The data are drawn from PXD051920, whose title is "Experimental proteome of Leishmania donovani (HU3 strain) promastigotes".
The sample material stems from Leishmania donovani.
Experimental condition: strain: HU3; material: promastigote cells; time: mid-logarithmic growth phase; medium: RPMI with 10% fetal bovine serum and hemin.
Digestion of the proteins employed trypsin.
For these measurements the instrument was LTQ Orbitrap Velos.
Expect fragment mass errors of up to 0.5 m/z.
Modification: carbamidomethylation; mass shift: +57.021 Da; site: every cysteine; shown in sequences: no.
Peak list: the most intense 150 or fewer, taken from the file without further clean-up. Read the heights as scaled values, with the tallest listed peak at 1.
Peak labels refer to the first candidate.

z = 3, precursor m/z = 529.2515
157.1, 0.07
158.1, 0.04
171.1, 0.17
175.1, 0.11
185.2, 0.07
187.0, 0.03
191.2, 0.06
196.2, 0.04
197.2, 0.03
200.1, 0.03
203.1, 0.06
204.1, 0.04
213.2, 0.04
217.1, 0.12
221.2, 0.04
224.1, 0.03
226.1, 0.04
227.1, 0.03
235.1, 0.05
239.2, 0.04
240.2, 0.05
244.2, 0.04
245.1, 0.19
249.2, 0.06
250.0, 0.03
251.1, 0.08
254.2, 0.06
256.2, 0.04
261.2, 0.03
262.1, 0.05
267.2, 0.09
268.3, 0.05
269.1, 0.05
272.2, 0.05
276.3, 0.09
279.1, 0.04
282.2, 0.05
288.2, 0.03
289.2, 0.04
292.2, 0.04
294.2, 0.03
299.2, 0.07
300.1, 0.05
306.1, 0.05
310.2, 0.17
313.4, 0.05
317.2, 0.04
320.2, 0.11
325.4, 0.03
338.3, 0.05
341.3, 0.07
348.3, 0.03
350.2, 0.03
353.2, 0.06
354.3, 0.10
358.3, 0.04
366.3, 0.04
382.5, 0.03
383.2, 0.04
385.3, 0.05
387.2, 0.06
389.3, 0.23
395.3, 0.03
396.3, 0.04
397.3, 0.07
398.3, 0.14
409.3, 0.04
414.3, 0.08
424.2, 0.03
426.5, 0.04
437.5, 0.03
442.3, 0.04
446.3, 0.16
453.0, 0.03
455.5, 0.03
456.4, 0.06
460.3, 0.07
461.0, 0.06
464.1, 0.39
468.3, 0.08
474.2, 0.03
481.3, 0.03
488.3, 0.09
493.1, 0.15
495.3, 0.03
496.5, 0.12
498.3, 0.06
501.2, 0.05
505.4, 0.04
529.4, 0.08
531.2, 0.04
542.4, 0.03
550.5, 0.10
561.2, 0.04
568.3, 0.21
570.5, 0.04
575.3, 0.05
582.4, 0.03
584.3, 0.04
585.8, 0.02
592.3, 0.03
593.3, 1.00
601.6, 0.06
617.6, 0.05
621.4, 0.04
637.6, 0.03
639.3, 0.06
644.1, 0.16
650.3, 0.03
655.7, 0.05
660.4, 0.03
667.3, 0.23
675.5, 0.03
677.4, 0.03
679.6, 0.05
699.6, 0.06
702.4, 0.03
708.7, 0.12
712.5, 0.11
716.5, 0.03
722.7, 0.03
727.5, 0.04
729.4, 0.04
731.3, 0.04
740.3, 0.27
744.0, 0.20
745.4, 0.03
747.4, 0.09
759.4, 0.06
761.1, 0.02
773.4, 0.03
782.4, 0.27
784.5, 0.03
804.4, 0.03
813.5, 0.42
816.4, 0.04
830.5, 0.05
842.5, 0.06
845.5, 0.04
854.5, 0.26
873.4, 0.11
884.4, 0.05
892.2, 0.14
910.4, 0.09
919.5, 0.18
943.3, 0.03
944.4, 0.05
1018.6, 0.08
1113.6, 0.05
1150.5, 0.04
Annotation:
m/z 782.4: y6
m/z 667.3: y5 or b6
m/z 389.3: y3
m/z 568.3: b5
m/z 744.0: y12(2+)
m/z 919.5: y7 or b8
m/z 171.1: b2
m/z 644.1: y10(2+)
m/z 496.5: y12(3+)
m/z 708.7: y11(2+)
m/z 276.3: y2
m/z 1018.6: y8
m/z 272.2: a3
m/z 804.4: b7
Peptide call: VAEHMVHDYDLEK
Confidence in the match: confident
PTMs: none
Theoretical neutral mass: 1584.7242 Da
Backbone bonds with an ion: 7 of 12